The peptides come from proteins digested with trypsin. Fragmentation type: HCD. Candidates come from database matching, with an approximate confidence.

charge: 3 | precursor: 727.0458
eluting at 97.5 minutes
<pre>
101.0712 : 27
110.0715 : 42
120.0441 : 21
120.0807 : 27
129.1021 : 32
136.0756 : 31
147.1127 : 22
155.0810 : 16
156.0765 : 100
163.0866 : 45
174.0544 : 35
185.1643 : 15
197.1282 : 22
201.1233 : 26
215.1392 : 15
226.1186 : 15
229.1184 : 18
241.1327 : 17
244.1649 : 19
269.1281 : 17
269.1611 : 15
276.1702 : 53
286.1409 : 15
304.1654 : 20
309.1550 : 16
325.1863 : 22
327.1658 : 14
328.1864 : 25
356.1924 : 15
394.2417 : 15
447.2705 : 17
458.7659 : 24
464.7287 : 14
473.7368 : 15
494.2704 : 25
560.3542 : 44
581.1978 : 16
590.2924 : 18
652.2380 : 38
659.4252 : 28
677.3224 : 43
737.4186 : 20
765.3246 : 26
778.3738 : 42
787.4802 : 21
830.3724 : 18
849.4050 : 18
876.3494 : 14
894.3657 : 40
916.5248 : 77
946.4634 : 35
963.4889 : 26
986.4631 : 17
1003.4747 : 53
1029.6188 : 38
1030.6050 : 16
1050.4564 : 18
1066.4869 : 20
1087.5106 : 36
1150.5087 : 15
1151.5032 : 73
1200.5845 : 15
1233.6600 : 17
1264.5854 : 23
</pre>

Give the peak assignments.
* 156.0765 = y1
* 269.1611 = y2
* 356.1924 = y3
* 590.2924 = y5
* 677.3224 = y6
* 778.3738 = y7
* 849.4050 = y8
* 946.4634 = y9
* 473.7368 = y9++
* 1003.4747 = y10
* 1150.5087 = y11
* 197.1282 = b2
* 447.2705 = b4
* 560.3542 = b5
* 659.4252 = b6
* 787.4802 = b7
* 394.2417 = b7++
* 916.5248 = b8
* 458.7659 = b8++
* 1029.6188 = b9
* 1233.6600 = b11
* 464.7287 = y9-H2O++
* 155.0810 = internal GP
* 201.1233 = internal SI
* 226.1186 = internal GPA
* 327.1658 = internal GPAT
* 101.0712 = Q immonium
* 110.0715 = H immonium
* 136.0756 = Y immonium

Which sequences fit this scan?
VPIHIVQELM[Oxidation]GPATSYASIH
Confidence in the match: very high, 99%
Close rivals: -

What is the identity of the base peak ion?
m/z 156.0765 is assigned as y1, that is, the last residue (H), charge 1+.

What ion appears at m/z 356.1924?
m/z 356.1924 is due to y3, that is, the last 3 residues (SIH), charge 1+.

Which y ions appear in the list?
y1, y2, y3, y5, y6, y7, y8, y9, y10 and y11.